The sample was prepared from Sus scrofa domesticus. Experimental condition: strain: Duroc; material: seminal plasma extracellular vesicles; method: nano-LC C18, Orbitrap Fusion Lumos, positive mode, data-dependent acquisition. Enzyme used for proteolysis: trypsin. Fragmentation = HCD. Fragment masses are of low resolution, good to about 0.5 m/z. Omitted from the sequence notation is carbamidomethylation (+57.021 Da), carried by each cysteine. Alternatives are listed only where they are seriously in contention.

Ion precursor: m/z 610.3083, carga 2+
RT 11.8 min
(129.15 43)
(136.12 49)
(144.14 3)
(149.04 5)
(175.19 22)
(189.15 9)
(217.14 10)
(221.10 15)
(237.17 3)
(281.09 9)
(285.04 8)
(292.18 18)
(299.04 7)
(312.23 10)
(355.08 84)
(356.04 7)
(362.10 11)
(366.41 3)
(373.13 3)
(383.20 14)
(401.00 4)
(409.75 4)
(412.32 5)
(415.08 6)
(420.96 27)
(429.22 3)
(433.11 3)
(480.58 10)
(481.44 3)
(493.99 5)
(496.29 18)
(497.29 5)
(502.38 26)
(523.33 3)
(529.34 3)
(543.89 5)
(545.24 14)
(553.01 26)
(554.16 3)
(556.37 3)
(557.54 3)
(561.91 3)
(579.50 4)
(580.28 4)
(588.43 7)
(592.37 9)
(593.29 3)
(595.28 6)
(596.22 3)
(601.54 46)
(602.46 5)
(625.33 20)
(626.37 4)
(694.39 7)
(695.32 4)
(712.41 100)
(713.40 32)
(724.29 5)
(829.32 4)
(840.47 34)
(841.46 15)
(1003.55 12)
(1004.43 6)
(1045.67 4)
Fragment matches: 175.19 is y(1) +R; 312.23 is y(2) +H; 383.20 is y(3) +A; 496.29 is y(4) +I; 625.33 is y(5) +E; 712.41 is y(6) +S; 840.47 is y(7) +K; 420.96 is y(7)++; 1003.55 is y(8) +Y; 502.38 is y(8)++; 553.01 is y(9)++ +T; 217.14 is b(2) +DT; 595.28 is b(5) +YKS; 724.29 is b(6) +E; 694.39 is y(6)-H2O; 362.10 is b(3)-H2O; 189.15 is a(2); 601.54 is precursor-H2O++; 136.12 is Y immonium; 497.29 is y(4) isotope; 626.37 is y(5) isotope; 713.40 is y(6) isotope; 841.46 is y(7) isotope; 1004.43 is y(8) isotope
What it could be:
  DTYKSEIAHR - 0.99
Mods: none
Calculated monoisotopic mass: 1218.5993 Da
Mass error: +2.3 ppm
Stretches of unproven order: none